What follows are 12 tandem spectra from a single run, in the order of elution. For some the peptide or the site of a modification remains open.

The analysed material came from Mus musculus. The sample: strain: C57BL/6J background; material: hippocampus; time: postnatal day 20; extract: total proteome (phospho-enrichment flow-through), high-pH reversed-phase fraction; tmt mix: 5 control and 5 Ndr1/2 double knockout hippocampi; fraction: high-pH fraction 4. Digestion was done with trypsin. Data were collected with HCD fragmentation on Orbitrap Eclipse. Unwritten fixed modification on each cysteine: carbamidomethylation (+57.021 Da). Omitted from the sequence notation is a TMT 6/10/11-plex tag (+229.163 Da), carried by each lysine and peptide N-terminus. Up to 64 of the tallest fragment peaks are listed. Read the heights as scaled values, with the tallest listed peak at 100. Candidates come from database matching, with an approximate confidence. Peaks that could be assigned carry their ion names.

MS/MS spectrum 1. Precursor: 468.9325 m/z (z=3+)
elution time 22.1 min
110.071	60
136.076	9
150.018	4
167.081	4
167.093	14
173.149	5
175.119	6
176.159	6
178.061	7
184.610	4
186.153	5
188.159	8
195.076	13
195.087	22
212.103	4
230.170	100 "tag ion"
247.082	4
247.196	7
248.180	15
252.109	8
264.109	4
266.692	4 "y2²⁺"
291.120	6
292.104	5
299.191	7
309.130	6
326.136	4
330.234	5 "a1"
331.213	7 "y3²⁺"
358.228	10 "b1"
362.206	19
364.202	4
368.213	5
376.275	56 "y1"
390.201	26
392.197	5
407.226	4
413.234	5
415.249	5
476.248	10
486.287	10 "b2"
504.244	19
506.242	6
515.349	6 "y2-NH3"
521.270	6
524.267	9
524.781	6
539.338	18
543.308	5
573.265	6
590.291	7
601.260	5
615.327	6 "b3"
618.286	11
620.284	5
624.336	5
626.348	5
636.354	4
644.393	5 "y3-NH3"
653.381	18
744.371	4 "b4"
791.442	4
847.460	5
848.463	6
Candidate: QQEEERK (high)
Molecular formula: C53[13C]8H103N15[15N]2O20

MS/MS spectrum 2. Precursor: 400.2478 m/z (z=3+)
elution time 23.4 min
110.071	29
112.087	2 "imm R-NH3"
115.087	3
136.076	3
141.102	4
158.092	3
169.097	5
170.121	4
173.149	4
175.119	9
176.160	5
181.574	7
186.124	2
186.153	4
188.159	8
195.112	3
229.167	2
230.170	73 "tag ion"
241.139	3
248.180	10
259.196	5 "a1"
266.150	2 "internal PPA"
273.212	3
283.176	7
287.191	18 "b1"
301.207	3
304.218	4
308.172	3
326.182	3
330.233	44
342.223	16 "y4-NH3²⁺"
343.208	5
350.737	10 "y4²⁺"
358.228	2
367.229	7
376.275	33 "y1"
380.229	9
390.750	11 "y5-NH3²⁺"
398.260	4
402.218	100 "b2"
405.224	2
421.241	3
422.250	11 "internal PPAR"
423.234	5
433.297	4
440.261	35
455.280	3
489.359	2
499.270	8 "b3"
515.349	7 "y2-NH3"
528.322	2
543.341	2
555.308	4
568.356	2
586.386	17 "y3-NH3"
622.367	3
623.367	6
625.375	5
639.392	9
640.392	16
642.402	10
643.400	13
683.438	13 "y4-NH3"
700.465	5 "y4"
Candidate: GDPPARK (very low)

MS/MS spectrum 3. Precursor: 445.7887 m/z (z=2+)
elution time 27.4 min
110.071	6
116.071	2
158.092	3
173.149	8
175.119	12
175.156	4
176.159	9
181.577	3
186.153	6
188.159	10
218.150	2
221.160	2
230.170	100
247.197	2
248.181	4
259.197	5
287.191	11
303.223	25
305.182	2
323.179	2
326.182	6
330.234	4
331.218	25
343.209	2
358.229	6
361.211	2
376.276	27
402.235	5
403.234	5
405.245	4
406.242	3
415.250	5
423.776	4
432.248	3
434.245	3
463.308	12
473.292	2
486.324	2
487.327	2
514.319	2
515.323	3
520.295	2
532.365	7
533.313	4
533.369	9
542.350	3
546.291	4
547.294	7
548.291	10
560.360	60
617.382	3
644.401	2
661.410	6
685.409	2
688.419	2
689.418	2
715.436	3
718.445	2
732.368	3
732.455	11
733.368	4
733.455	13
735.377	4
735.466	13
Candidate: no confident match

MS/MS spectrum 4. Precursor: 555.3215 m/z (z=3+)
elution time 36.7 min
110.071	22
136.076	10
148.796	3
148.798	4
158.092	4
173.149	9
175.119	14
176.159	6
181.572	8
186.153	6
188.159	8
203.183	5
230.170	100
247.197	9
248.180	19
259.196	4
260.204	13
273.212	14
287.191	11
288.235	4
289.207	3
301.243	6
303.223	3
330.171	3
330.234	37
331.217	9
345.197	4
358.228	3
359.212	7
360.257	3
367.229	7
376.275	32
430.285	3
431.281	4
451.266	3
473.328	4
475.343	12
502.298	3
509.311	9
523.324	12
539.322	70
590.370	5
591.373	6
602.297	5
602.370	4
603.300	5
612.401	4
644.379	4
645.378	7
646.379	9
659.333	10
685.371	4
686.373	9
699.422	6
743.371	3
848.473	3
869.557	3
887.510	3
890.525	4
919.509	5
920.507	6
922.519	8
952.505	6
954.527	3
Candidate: not identified

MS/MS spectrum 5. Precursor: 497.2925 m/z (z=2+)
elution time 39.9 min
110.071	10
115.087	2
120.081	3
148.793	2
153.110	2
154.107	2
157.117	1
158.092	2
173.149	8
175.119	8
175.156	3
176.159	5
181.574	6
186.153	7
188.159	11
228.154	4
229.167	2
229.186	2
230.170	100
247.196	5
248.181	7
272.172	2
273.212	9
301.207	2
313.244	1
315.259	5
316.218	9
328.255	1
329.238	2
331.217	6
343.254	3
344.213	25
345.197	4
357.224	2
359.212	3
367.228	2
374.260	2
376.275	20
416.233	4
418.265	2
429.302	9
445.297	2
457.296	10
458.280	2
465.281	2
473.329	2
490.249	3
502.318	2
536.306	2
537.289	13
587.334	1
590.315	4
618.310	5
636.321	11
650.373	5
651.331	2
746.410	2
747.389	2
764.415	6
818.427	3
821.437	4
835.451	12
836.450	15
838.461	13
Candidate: none found

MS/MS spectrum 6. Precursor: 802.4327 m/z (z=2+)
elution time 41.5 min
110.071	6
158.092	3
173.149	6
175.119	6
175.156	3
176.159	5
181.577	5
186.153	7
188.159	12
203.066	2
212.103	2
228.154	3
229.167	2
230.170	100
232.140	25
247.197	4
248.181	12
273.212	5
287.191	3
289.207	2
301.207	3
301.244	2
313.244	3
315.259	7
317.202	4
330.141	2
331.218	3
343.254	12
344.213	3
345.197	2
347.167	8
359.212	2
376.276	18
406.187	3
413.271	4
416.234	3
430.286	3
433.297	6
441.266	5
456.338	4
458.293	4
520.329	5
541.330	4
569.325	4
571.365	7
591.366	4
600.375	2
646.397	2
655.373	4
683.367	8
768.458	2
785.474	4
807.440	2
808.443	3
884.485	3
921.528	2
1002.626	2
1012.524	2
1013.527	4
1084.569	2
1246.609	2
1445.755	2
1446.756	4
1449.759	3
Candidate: not identified

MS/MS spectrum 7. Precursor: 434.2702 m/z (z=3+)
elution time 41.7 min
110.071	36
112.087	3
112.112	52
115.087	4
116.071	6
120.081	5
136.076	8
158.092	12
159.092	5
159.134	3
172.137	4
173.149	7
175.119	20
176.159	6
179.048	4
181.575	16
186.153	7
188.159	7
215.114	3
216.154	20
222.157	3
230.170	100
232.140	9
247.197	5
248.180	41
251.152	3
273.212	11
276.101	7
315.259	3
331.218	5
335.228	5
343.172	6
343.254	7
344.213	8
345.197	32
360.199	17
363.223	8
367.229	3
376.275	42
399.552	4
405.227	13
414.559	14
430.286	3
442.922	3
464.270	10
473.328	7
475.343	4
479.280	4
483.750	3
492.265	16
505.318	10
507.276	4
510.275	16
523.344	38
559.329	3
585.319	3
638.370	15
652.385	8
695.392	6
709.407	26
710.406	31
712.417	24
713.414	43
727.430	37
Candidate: unassigned

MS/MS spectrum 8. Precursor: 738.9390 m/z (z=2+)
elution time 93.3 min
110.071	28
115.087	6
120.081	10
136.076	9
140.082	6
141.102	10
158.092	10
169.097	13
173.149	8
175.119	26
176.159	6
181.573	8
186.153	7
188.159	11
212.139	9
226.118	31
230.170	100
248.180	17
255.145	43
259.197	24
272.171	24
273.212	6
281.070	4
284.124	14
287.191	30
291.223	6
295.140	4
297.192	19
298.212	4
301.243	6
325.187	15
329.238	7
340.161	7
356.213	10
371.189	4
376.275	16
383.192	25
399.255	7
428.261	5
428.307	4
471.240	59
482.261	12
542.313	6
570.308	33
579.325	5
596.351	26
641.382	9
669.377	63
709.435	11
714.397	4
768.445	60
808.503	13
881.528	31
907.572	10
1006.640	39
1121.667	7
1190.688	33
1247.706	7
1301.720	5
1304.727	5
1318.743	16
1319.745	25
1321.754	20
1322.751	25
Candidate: no reliable match

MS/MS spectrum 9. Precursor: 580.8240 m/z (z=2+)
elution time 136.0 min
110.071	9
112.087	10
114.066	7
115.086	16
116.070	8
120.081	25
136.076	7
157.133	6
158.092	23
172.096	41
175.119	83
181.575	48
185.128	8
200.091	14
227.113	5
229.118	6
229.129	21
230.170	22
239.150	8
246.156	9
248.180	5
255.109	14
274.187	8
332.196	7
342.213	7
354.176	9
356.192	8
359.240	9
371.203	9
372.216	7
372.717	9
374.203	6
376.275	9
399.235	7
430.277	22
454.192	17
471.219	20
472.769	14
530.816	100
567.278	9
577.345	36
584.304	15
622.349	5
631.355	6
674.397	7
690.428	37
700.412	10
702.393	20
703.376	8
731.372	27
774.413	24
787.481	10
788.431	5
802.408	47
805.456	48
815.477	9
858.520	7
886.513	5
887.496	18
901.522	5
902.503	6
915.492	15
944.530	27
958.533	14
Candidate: unidentified

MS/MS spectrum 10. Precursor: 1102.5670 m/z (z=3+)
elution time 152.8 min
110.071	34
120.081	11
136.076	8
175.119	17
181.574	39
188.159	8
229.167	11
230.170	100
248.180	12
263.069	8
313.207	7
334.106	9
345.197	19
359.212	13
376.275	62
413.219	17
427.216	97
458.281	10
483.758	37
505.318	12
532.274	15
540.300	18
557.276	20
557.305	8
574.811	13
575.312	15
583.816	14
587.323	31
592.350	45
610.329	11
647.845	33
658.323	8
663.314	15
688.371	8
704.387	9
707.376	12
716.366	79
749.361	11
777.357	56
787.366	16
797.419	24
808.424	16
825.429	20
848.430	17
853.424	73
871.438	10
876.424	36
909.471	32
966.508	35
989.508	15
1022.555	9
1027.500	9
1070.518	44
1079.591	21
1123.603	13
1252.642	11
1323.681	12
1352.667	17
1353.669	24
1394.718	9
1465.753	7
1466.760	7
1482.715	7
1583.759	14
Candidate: unidentified
Part of the spectrum fits: DLEEHIISAGLADM(+15.99)VAAAETITTDSEK/3 at m/z 1102.23, with y1 at 376.28, b2 at 458.28, y2 at 505.32, b3 at 587.32, y3 at 592.35, y4 at 707.38, b4 at 716.37, y5 at 808.42, b5 at 853.42, y6 at 909.47, b6 at 966.51, y7 at 1022.56, b7 at 1079.59, y8 at 1123.60, y9 at 1252.64, y10 at 1323.68, y11 at 1394.72, y12 at 1465.75

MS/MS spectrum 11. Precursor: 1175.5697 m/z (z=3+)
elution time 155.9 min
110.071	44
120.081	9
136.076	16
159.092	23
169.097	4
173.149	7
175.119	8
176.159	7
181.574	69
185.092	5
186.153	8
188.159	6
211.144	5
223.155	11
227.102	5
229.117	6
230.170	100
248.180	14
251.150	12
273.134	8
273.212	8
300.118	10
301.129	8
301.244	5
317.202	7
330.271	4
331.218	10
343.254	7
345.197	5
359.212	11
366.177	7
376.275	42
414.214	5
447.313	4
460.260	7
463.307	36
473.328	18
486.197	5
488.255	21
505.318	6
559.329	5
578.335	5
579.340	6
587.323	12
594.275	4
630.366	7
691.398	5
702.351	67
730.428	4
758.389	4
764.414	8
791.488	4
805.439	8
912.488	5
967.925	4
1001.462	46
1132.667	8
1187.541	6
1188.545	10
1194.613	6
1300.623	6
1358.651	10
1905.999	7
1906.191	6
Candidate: no reliable match
Part of the spectrum fits: EEVDPSDWIGLYHIDENSPANFWDSK/3 at m/z 1174.57, with y1 at 376.28, y2 at 463.31, b2 at 488.26, y3 at 578.34, b3 at 587.32, b4 at 702.35, y4 at 764.41, b7 at 1001.46, b8 at 1187.54, b9 at 1300.62

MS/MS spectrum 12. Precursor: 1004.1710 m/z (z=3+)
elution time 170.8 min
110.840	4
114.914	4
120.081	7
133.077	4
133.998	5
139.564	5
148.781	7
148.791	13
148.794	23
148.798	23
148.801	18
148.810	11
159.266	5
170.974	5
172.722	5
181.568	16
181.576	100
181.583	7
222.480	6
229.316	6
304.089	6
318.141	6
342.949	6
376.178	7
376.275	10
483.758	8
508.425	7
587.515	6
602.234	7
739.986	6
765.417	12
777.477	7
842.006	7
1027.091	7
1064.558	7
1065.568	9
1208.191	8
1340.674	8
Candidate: unknown